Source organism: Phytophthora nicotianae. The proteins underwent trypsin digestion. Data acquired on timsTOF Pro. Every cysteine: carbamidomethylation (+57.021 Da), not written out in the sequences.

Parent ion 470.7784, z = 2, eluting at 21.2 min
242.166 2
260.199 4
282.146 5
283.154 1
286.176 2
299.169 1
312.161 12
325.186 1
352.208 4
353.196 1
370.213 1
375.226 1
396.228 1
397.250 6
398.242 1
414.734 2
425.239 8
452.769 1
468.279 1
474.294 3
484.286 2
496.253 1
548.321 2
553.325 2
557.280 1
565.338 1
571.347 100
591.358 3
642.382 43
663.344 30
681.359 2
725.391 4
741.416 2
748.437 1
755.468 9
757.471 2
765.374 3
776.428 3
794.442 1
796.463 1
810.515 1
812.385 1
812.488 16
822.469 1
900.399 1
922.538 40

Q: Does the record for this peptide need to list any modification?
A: None to report.

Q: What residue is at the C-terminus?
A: Lysine, K.

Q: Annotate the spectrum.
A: y5 at 571.347 | y6 at 642.382 | b7-H2O at 663.344 | y8 at 812.488 | y7 at 755.468 | internal-PVDL at 425.239 | b3-NH3 at 282.146 | y2 at 260.199 | b8-H2O at 776.428 | y4 at 474.294 | b7 at 681.359 | y5++ at 286.176 | b6-H2O at 548.321 | b8 at 794.442 | y8-NH3++ at 398.242 | b4 at 370.213 | b3 at 299.169 | y3 at 375.226

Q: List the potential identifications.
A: QGLAPVDLK (confidence 0.99)

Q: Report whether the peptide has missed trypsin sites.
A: No, none.

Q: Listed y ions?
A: y2, y3, y4, y5, y6, y7 and y8.